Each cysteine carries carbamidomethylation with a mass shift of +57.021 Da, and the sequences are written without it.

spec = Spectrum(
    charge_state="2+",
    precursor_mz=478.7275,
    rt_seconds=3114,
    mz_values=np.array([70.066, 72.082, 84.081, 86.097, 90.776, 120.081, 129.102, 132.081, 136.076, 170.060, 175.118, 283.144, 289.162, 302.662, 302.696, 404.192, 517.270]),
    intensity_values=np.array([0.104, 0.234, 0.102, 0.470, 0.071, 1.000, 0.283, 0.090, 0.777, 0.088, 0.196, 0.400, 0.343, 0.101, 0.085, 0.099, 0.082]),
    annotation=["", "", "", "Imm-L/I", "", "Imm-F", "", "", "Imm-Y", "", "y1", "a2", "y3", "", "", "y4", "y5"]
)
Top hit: FYELDGGR - 99%
Modifications: none | Elemental formula: C43H61N11O14 | Calculated monoisotopic mass: 955.4399 Da | Precursor error: +0.5 ppm | Share of listed intensity explained: 74% | Bond coverage: 4 of 7 | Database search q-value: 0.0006 | Order not shown by the fragments: F1-E3

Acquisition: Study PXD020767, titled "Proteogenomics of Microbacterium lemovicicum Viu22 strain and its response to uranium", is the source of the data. This one is from Microbacterium sp. LEw-1055. The sample: strain: Viu22. The proteins underwent trypsin digestion. For these measurements the instrument was Q Exactive HF.